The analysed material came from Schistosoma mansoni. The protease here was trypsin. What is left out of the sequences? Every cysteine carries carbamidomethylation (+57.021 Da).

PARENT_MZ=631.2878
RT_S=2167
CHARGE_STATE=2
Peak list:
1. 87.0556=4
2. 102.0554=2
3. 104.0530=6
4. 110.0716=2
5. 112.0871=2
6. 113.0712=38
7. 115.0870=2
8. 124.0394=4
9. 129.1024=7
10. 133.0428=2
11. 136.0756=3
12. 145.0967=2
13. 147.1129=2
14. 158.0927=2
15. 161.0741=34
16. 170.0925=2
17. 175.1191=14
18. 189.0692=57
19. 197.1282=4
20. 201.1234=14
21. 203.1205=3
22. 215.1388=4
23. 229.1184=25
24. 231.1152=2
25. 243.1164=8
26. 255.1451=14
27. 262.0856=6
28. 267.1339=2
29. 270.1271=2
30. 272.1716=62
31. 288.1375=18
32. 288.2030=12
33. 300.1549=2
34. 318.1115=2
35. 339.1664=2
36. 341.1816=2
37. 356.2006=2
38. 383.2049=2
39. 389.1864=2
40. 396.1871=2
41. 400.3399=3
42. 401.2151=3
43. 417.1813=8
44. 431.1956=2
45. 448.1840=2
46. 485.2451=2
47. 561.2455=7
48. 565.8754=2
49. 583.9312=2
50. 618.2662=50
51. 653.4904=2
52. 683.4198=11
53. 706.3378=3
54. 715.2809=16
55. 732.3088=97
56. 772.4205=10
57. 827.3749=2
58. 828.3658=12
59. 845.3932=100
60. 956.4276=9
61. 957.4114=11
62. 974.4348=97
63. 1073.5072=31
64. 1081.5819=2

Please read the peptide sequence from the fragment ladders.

The precursor's neutral mass is 1260.561 Da, given m/z 631.2878 and charge 2+.

The y series goes from the C-terminus, and its starting value is water plus a proton (19.018):
y1 175.1191: +156.1013 = R
y2 272.1716: +97.0525 = P
y3 401.2151: +129.0435 = E
y4 561.2455: +160.0304 = C(+57.02)
y5 618.2662: +57.0207 = G
y6 732.3088: +114.0426 = N
y7 845.3932: +113.0844 = L/I
y8 974.4348: +129.0416 = E
y9 1073.5072: +99.0724 = V
Difference between MH+ and the last y ion: 188.06 = a gap consistent with G + M, or S + T

b series | from N-terminus | start H+ (1.007):
b2 189.0692: +188.0619 = a gap consistent with G + M, or S + T
b3 288.1375: +99.0683 = V
b4 417.1813: +129.0438 = E

Together the steps give <gap 188.0619>VELNGCEPR, with each open stretch written as its mass. I and L are not distinguished.

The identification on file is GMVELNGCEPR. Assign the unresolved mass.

Gap 188.0619 -> GM (188.062)
The peptide's calculated mass is 1260.559 Da.

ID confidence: secure, 99%
Fragment assignments:
87.0556,immonium N
102.0554,immonium E
104.0530,immonium M
112.0871,immonium R-NH3
133.0428,immonium C(cam)
158.0927,y1-NH3
161.0741,a2
175.1191,y1
189.0692,b2
201.1234,internal-VE-CO
203.1205,internal-MV-CO
229.1184,internal-VE
231.1152,internal-MV
255.1451,y2-NH3
270.1271,b3-H2O
272.1716,y2
288.1375,b3
383.2049,y3-H2O
389.1864,a4
401.2151,y3
417.1813,b4
561.2455,y4
618.2662,y5
715.2809,y6-NH3
732.3088,y6
827.3749,y7-H2O
828.3658,y7-NH3
845.3932,y7
956.4276,y8-H2O
957.4114,y8-NH3
974.4348,y8
1073.5072,y9